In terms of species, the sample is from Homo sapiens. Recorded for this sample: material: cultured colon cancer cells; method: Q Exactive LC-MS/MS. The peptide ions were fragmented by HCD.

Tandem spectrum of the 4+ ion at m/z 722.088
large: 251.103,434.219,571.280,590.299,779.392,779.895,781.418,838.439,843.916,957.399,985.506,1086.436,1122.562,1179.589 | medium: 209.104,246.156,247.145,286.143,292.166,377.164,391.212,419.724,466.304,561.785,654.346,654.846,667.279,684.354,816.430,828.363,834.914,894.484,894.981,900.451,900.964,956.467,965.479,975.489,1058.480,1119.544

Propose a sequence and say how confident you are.
KYDYNSGEELESYKGHFGPIHC[Carbamidomethyl]VR [almost certain]

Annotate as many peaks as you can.
int SY (251.103), y4^2 (286.143), b2 (292.166), b6-H2O^2 (377.164), y6^2 (391.212), y7^2 (419.724), y3 (434.219), y9^2 (561.785), y4 (571.280), y10^2 (590.299), y11^2 (654.346), b5-NH3 (667.279), y13^2 (779.392), y13^2 iso1 (779.895), y6 (781.418), b7 (828.363), y14-H2O^2 (834.914), y7 (838.439), y14^2 (843.916), y15^2 (900.451), y16-NH3^2 (956.467), b8 (957.399), y8 (985.506), b9 (1086.436), y9 (1122.562), y10 (1179.589)